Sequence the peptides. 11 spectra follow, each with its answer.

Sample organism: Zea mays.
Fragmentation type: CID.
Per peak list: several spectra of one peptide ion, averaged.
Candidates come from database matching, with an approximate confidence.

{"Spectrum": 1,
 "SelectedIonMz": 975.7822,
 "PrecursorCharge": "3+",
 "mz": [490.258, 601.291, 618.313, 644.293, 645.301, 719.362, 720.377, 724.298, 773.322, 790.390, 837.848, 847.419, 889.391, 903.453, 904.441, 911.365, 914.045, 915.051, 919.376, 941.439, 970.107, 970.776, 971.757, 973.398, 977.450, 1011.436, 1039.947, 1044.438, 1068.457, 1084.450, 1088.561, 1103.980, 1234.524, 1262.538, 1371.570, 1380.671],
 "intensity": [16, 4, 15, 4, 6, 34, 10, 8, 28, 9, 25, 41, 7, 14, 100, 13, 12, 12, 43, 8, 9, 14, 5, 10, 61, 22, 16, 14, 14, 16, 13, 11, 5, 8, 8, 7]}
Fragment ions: y4+ = 490.258, y5+ +Q = 618.313, y6+ +T = 719.362, y7+ +A = 790.390, y8+ +G = 847.419, y9+ +G = 904.441, y11+ +IA = 1088.561, y13+ +EY = 1380.671, y18++ = 941.439, b8+ = 973.398, b9+ +A = 1044.438, b14++ = 773.322, b15++ +E = 837.848, b16++ +Y = 919.376, b18++ +IA = 1011.436, b19++ +G = 1039.947, b20++ +G = 1068.457, b21++ +A = 1103.980, y5-NH3+ = 601.291, p-NH3+++ = 970.107, y6+ 13C = 720.377
Possible sequences:
* HSPMYDELASNSNVEYIAGGATQN[+0.9840]SIR | 85%

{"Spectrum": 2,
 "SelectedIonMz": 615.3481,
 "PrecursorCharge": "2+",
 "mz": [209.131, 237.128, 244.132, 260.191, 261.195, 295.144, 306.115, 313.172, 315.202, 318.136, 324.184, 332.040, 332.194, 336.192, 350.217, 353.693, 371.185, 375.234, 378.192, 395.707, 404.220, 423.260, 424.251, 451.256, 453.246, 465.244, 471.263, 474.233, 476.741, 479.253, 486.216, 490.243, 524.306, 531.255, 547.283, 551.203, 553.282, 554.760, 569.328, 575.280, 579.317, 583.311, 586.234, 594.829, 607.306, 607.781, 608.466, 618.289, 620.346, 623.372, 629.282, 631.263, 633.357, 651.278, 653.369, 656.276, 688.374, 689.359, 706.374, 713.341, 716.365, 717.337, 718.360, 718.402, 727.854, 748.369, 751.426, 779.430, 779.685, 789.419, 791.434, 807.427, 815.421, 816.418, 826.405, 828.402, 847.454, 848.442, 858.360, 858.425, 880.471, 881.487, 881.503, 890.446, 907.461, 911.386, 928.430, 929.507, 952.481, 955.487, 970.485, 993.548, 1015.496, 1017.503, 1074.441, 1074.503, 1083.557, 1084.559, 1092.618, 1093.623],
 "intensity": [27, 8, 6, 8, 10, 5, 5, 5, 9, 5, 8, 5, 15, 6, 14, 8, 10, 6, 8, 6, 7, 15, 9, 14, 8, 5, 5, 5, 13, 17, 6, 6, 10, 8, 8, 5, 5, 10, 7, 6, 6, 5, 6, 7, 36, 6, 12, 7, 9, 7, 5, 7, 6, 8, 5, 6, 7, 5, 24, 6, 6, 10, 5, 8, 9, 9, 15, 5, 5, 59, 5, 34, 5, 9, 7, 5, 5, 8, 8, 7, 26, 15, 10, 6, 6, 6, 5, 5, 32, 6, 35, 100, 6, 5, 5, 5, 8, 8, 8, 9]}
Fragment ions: y2+ +IK = 260.191, y3+ +Y = 423.260, y4+ +T = 524.306, y5+ +V = 623.372, y6+ +Q = 751.426, y7+ +E = 880.471, y8+ +L = 993.548, y9+ +V = 1092.618, b2+ +HV = 237.128, b3+ +L = 350.217, b4+ +E = 479.253, b5+ +Q = 607.306, b6+ +V = 706.374, b6++ = 353.693, b7+ +T = 807.427, b7++ = 404.220, b8+ +Y = 970.485, b9+ +I = 1083.557, b3-H2O+ = 332.194, b5-H2O++ = 295.144, b6-H2O+ = 688.374, b6-NH3+ = 689.359, b7-H2O+ = 789.419, b7-NH3++ = 395.707, b8-H2O+ = 952.481, b8-H2O++ = 476.741, a2+ = 209.131, a4+ = 451.256, a5+ = 579.317, a7+ = 779.430, internal-LEQ = 371.185, internal-TYI = 378.192, y7+ 13C = 881.487, b9+ 13C = 1084.559, y9+ 13C = 1093.623
Possible sequences:
* HVLEQVTYIK | 99%

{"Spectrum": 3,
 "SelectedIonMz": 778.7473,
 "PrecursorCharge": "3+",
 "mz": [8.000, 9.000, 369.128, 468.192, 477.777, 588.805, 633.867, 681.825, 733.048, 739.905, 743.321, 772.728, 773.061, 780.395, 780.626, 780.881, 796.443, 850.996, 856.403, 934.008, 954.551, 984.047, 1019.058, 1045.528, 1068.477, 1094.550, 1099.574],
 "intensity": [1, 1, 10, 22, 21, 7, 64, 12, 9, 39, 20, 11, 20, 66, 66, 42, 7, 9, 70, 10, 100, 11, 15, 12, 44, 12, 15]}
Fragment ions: y10+ = 954.551, y10++ = 477.777, y13++ +PSK = 633.867, y15++ +PD = 739.905, y16++ +I = 796.443, y18++ +FQ = 934.008, y20++ +AV = 1019.058, y21+++ +C[+57.0215] = 733.048, b3+ +HC[+57.0215]A = 369.128, b4+ +V = 468.192, b6+ +FQ = 743.321, b7+ +I = 856.403, b9+ +PD = 1068.477, b21++ = 1094.550, b12-H2O++ = 681.825, p-H2O+++ = 772.728, p-NH3+++ = 773.061
Possible sequences:
* HC[+57.0215]AVFQIPDPSKPPGTVASVVK | 90%

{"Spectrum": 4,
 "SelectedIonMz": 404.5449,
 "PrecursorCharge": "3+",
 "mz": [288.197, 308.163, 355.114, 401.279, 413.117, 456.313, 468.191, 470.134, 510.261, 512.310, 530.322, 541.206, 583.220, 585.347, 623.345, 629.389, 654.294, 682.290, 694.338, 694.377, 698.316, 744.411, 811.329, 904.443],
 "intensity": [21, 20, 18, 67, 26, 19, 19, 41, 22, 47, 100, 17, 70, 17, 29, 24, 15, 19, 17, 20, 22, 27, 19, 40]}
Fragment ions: y2+ +LR = 288.197, y3+ +L = 401.279, y4+ +E = 530.322, y5+ +V = 629.389, y6+ +D = 744.411, y7+ +C[+57.0215] = 904.443, b3+ +LGH = 308.163, b4+ +C[+57.0215] = 468.191, b5+ +D = 583.220, b6+ +V = 682.290, b7+ +E = 811.329, y4-H2O+ = 512.310, a6+ = 654.294, internal-GHC[+57.0215] = 355.114, internal-HC[+57.0215]D = 413.117, internal-GHC[+57.0215]D = 470.134
Possible sequences:
* LGHC[+57.0215]DVELLR | 99%

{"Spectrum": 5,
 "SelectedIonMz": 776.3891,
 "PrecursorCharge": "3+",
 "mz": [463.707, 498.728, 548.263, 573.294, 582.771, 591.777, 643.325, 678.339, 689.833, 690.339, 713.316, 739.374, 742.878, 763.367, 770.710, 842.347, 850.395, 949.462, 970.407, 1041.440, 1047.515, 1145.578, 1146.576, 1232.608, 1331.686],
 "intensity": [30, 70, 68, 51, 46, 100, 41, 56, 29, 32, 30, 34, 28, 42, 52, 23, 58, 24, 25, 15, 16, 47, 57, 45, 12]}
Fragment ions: y6+ = 763.367, y7+ +S = 850.395, y8+ +V = 949.462, y10+ +PV = 1145.578, y10++ = 573.294, y11+ +S = 1232.608, y12+ +V = 1331.686, b10++ = 498.728, b11++ +V = 548.263, b12++ +S = 591.777, b14++ +PV = 689.833, b15++ +V = 739.374, y14-NH3++ = 742.878, b12-H2O++ = 582.771, p-NH3+++ = 770.710, b14++ 13C = 690.339, y10+ 13C = 1146.576
Possible sequences:
* HPNPAGDHVAVSPVVSPAEYQR | 90%

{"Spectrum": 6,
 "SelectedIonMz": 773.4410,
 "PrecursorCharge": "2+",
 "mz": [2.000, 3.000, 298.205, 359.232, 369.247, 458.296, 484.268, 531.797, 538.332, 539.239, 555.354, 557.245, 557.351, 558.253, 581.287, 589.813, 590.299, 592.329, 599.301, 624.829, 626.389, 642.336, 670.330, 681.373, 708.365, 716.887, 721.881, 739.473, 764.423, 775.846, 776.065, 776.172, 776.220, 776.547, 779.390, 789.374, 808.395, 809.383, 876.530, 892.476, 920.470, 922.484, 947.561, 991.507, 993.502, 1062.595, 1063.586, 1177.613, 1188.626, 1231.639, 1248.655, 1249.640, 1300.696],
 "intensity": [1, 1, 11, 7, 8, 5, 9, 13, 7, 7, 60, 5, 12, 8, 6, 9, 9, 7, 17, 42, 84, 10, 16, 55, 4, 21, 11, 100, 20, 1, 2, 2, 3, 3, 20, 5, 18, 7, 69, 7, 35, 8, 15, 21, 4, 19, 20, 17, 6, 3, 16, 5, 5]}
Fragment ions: y3+ +LAR = 359.232, y4+ +V = 458.296, y5+ +P = 555.354, y6+ +A = 626.389, y7+ +L = 739.473, y8+ +H = 876.530, y9+ +A = 947.561, y10+ +D = 1062.595, y10++ = 531.797, y11+ +D = 1177.613, y12+ +A = 1248.655, y12++ = 624.829, y13++ +L = 681.373, y14++ +A = 716.887, b3+ +LAL = 298.205, b4+ +A = 369.247, b5+ +D = 484.268, b6+ +D = 599.301, b7+ +A = 670.330, b9+ +HL = 920.470, b10+ +A = 991.507, b13+ +PVL = 1300.696, y5-NH3+ = 538.332, y12-NH3+ = 1231.639, y14-NH3++ = 708.365, b6-H2O+ = 581.287, b8-H2O+ = 789.374, a7+ = 642.336, a9+ = 892.476, p-H2O++ = 764.423, y10+ 13C = 1063.586, y12+ 13C = 1249.640
Possible sequences:
* LALADDAHLAPVLAR | 99%

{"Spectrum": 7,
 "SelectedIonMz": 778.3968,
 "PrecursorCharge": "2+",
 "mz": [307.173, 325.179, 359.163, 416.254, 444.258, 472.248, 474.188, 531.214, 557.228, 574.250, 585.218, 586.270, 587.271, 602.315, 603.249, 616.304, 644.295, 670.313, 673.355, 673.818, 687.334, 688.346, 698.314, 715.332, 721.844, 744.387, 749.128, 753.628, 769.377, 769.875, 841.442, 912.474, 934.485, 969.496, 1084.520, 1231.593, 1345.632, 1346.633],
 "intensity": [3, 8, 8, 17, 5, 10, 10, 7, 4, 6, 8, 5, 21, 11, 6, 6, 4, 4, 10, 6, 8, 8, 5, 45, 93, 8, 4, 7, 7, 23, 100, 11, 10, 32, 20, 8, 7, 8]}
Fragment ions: y4+ = 416.254, y6+ +AD = 602.315, y7+ +A = 673.355, y8+ +A = 744.387, y9+ +P = 841.442, y10+ +A = 912.474, y11+ +G = 969.496, y12+ +D = 1084.520, y13+ +F = 1231.593, y13++ = 616.304, y14+ +N = 1345.632, y15++ +P = 721.844, b3+ +IPN = 325.179, b4+ +F = 472.248, b5+ +D = 587.271, b6+ +G = 644.295, b7+ +A = 715.332, b3-H2O+ = 307.173, b7-NH3+ = 698.314, a4+ = 444.258, a7+ = 687.334, p-H2O++ = 769.377, p-NH3++ = 769.875, internal-PNF = 359.163, internal-PNFD = 474.188, internal-PNFDG = 531.214, y14+ 13C = 1346.633
Possible sequences:
* IPNFDGAPAAADALGR | 99%

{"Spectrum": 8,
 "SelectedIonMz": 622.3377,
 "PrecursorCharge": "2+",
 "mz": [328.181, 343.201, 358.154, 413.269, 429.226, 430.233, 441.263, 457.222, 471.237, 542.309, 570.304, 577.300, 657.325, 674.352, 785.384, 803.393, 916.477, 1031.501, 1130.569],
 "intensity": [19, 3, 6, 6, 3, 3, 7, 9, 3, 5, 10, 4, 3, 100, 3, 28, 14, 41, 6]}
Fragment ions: y3+ +PAR = 343.201, y4+ +S = 430.233, y5+ +F = 577.300, y6+ +P = 674.352, y7+ +E = 803.393, y8+ +L = 916.477, y9+ +D = 1031.501, y10+ +V = 1130.569, b3+ +IVD = 328.181, b4+ +L = 441.263, b5+ +E = 570.304, y6-NH3+ = 657.325, y7-H2O+ = 785.384, a4+ = 413.269, a5+ = 542.309, internal-DLE = 358.154, internal-VDLE = 457.222
Possible sequences:
* IVDLEPFSPAR | 99%
From protein: D-amino-acid oxidase (DAO, C0PBF8)

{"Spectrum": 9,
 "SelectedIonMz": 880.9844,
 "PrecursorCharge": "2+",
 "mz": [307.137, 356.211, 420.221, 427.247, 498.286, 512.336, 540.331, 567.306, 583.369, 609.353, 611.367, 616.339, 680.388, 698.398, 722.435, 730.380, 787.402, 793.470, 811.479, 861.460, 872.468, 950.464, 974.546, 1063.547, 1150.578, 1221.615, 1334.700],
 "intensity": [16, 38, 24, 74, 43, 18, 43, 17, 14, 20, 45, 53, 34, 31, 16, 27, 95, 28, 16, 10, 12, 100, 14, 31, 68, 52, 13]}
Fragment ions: y2+ +C[+57.0215]K = 307.137, y3+ +L = 420.221, y5+ +PV = 616.339, y6+ +N = 730.380, y7+ +G = 787.402, y8+ +Y = 950.464, y9+ +L = 1063.547, y10+ +S = 1150.578, y11+ +A = 1221.615, y12+ +L = 1334.700, b3+ +IIE = 356.211, b4+ +A = 427.247, b5+ +L = 540.331, b6+ +A = 611.367, b7+ +S = 698.398, b8+ +L = 811.479, b9+ +Y = 974.546, b7-H2O+ = 680.388, b8-H2O+ = 793.470, a5+ = 512.336, a6+ = 583.369, p-NH3++ = 872.468
Possible sequences:
* IIEALASLYGNPVLC[+57.0215]K | 99%

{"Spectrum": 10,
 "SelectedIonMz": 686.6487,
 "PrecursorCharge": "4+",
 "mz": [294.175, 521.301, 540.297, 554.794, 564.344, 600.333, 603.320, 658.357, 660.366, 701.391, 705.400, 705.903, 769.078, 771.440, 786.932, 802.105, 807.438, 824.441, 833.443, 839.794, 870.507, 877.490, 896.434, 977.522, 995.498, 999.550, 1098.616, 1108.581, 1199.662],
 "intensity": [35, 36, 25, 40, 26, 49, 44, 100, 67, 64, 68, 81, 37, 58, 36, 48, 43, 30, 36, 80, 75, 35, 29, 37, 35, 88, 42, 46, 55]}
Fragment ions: y2+ +FK = 294.175, y4+ +QV = 521.301, y5+ +H = 658.357, y6+ +L = 771.440, y7+ +V = 870.507, y8+ +E = 999.550, y9+ +V = 1098.616, y10+ +T = 1199.662, y10++ = 600.333, y12++ +PI = 705.400, y13++ +Y = 786.932, y16++ +HMI = 977.522, y19+++ +TIH = 769.078, y20+++ +V = 802.105, y21+++ +L = 839.794, y22+++ +L = 877.490, internal-PITVE = 540.297, y12++ 13C = 705.903
Possible sequences:
* ILLVTIHHMIYPITVEVLHQVFK | 99%

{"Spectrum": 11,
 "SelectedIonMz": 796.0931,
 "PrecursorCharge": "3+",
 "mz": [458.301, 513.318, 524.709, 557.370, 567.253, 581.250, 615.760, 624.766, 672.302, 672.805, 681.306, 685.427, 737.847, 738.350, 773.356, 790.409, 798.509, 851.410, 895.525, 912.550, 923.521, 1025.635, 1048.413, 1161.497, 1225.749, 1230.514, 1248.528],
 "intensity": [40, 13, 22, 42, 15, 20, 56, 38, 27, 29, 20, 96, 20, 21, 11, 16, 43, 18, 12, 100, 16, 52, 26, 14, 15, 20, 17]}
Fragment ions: y4+ = 458.301, y5+ +V = 557.370, y6+ +Q = 685.427, y7+ +I = 798.509, y8+ +N = 912.550, y9+ +L = 1025.635, y9++ = 513.318, y11+ +SI = 1225.749, b7+ = 773.356, b9+ +C[+57.0215]D = 1048.413, b9++ = 524.709, b10+ +I = 1161.497, b10++ = 581.250, b11+ +S = 1248.528, b11++ = 624.766, b12++ +I = 681.306, b13++ +L = 737.847, b15++ +NI = 851.410, y8-NH3+ = 895.525, b11-H2O+ = 1230.514, b11-H2O++ = 615.760, b12-H2O++ = 672.302, p-NH3+++ = 790.409, b12-H2O++ 13C = 672.805, b13++ 13C = 738.350
Possible sequences:
* IADKESEC[+57.0215]DISILNIQVGLIR | 99%